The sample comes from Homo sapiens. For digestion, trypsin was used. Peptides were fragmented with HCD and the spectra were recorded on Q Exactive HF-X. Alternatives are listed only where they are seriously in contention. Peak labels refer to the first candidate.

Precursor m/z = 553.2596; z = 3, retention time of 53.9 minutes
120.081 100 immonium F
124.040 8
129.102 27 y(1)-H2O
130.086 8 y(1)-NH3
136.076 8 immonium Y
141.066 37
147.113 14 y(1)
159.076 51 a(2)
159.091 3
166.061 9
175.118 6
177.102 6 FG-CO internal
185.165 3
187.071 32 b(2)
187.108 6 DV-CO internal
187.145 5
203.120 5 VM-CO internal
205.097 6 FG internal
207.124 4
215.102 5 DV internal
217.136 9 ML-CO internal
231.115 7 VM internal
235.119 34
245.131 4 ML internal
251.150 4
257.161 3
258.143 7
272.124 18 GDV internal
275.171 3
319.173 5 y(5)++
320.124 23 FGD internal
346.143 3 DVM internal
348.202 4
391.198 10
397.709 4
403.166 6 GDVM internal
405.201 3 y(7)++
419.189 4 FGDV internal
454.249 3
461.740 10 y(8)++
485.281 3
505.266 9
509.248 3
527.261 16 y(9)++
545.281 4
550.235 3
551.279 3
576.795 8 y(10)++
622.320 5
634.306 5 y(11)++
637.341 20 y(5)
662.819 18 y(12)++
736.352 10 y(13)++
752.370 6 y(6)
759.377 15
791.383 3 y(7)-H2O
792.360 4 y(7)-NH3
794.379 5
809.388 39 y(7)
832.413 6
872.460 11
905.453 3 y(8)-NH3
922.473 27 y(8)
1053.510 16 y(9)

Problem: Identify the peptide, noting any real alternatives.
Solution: GEFGDVMLGDYRGNK [near certain]

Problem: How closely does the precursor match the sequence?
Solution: Compared with the calculated m/z (553.2595), the error amounts to +0.2 ppm.

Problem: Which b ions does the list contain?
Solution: b2.